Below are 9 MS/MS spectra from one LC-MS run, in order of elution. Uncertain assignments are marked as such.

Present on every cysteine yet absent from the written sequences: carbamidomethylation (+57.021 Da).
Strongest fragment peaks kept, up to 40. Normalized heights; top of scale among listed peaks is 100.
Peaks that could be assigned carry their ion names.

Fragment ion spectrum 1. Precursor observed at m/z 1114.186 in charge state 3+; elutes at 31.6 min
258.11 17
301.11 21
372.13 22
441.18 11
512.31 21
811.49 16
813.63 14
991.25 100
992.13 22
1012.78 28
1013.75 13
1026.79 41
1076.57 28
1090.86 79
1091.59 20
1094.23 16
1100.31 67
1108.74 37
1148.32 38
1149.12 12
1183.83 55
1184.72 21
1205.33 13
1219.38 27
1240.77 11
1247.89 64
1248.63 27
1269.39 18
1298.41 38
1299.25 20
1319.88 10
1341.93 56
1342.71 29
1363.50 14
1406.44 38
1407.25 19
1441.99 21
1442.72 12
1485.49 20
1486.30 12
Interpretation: unknown
Observed mass: 3339.536 Da

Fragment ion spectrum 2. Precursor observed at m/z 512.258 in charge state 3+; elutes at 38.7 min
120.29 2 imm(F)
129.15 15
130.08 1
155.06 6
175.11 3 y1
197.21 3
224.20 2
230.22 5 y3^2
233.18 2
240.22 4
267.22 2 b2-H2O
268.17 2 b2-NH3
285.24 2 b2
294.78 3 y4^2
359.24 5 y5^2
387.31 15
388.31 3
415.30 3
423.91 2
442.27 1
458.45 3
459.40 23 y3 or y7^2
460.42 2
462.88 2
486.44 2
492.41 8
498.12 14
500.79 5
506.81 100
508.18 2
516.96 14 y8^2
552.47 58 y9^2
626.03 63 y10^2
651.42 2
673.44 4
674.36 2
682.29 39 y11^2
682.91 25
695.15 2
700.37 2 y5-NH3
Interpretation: [Carbamyl]-KLFADAEEEQRR, 0.80 / K[Carbamyl]LFADAEEEQRR, 0.05
Positional isomers that this scan does not fully resolve.
Species: Mus musculus | Observed mass: 1533.752 Da

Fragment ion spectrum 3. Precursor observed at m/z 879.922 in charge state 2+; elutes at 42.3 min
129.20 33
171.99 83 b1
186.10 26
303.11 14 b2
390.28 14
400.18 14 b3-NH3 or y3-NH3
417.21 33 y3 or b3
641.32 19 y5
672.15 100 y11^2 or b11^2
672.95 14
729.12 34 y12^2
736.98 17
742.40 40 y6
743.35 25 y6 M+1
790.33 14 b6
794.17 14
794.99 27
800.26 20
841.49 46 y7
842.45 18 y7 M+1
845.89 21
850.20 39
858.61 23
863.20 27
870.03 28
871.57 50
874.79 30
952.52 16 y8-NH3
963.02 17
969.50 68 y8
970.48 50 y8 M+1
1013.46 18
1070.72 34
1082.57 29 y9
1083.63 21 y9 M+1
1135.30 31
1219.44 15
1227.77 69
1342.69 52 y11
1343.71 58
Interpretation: [Carbamyl]-QMNPYIQVTSHQNR, 0.90
Share of listed intensity explained: 52% | Species: Mus musculus | Observed mass: 1757.829 Da

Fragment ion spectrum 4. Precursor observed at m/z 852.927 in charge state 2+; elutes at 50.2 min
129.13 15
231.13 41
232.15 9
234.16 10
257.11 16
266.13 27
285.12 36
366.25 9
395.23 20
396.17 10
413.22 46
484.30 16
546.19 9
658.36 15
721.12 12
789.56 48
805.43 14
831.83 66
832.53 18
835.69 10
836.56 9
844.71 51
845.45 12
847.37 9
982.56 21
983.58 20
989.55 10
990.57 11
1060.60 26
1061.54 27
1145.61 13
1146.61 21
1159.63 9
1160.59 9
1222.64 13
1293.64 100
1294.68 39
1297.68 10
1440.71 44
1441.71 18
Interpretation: unknown
Observed mass: 1703.839 Da

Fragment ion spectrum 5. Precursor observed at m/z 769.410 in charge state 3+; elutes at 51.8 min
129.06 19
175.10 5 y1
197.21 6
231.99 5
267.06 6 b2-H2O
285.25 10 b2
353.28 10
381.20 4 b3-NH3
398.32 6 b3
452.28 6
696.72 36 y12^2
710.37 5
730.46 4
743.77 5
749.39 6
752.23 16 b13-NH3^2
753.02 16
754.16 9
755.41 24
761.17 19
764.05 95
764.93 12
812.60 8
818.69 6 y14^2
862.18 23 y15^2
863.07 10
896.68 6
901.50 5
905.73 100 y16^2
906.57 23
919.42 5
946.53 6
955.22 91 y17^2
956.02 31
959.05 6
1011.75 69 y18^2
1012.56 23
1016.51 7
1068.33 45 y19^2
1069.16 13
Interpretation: [Carbamyl]-KLLVSSEDYGRDLTGVQNLR, 0.25 / another sequence or form, 0.75
Observed mass: 2305.208 Da

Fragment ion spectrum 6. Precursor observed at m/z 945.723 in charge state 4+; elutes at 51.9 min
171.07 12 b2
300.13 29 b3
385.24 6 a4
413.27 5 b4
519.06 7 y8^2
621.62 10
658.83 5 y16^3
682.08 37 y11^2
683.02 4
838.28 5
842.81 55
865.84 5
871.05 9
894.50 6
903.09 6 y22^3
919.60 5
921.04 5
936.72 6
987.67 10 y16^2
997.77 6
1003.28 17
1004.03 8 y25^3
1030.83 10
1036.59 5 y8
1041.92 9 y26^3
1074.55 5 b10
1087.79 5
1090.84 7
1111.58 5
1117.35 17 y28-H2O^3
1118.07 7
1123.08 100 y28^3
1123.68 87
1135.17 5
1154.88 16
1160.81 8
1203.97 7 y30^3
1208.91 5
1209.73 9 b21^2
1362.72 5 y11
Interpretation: VAEIPFNSTN[Deamidated]KYQLSIHETEDPNDNRYLLVMK, 0.30 / VAEIPFN[Deamidated]STNKYQLSIHETEDPNDNRYLLVMK, 0.20 / VAEIPFNSTNKYQ[Deamidated]LSIHETEDPNDNRYLLVMK, 0.15 / VAEIPFNSTNKYQLSIHETEDPNDNRYLLVMK at M+1, 0.10 / another sequence or form, 0.25
Observed mass: 3778.863 Da

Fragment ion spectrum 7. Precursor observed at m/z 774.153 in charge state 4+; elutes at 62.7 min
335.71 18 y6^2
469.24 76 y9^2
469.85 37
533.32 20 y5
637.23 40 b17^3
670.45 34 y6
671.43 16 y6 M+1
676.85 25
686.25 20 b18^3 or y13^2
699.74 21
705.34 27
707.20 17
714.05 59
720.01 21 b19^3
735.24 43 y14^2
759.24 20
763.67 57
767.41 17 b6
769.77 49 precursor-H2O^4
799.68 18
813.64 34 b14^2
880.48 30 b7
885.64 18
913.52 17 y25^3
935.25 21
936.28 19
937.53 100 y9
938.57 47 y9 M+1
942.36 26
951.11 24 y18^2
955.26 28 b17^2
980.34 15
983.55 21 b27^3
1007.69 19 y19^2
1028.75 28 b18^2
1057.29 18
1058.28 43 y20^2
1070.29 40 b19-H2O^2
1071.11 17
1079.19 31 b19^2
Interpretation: [Carbamyl]-LLSHCLLVTLASHHPADFTPAVHASLDK, 0.80 / another sequence or form, 0.20
Observed mass: 3092.583 Da

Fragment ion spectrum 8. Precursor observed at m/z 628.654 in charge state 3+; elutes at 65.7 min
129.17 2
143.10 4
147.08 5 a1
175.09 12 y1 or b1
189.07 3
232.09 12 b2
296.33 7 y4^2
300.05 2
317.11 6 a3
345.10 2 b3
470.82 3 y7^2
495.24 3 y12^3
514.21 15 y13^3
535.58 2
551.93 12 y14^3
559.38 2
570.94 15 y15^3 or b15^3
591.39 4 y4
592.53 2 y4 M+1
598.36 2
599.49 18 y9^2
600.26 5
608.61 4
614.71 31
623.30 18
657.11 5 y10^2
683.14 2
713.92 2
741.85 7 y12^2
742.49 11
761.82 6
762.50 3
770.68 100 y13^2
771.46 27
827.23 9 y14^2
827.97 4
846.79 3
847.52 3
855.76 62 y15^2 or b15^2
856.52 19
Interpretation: [Carbamyl]-MGIGGLDKEFSDIFRR, 0.85 / another sequence or form, 0.15
Share of listed intensity explained: 66% | Species: Mus musculus | Observed mass: 1882.940 Da

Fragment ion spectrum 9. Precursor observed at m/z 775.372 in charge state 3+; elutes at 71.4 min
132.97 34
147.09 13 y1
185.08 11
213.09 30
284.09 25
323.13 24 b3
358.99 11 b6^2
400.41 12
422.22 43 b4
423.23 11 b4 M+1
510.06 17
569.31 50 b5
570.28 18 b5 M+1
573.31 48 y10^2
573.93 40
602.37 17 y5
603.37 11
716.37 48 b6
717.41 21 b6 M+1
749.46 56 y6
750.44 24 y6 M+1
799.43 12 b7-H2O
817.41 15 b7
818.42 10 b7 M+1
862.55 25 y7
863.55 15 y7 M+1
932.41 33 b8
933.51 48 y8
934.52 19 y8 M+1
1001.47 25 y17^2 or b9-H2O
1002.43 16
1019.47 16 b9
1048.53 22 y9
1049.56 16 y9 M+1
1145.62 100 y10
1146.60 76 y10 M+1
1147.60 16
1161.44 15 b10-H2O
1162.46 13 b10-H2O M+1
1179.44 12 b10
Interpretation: [Carbamyl]-AAHVFFTDSCPDALFNELVK, 0.75 / another sequence or form, 0.25
Observed mass: 2323.094 Da

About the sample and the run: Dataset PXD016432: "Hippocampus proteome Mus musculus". Sample source (organism): Mus musculus. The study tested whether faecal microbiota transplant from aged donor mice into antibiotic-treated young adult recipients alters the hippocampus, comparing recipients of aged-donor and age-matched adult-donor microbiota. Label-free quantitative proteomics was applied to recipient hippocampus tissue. Protease for the digest: trypsin. Precursors were fragmented using HCD; instrument: Orbitrap Fusion ETD. Fragment m/z values are accurate only to about 0.5.